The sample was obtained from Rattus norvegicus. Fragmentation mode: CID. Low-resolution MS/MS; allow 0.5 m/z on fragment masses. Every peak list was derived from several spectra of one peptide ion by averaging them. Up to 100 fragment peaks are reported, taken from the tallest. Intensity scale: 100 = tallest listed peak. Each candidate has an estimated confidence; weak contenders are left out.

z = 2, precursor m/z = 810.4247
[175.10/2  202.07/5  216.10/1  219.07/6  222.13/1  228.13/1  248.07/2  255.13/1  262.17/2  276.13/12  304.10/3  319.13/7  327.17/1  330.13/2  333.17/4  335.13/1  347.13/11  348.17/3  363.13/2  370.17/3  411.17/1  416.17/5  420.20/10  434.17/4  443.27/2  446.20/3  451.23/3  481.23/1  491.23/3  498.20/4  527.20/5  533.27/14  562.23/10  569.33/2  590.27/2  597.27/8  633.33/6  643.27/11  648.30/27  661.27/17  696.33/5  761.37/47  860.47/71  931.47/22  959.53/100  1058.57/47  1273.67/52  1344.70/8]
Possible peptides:
1. AM(+15.99)GASQVVVIDLSASR	99%
Modified residues: oxidation on M2; Calculated mass: 1618.8349 Da; Order not fixed by the main ion series: A1-M2
Annotated peaks:
175.10,y1
202.07,b2-NH3
219.07,b2
248.07,a3
262.17,y2
276.13,b3
319.13,a4
333.17,y3
347.13,b4
416.17,b5-H2O
420.20,y4
434.17,b5
533.27,y5
562.23,b6
633.33,a7
643.27,b7-H2O
648.30,y6
661.27,b7
761.37,y7
860.47,y8
959.53,y9
1058.57,y10
1273.67,y12
1344.70,y13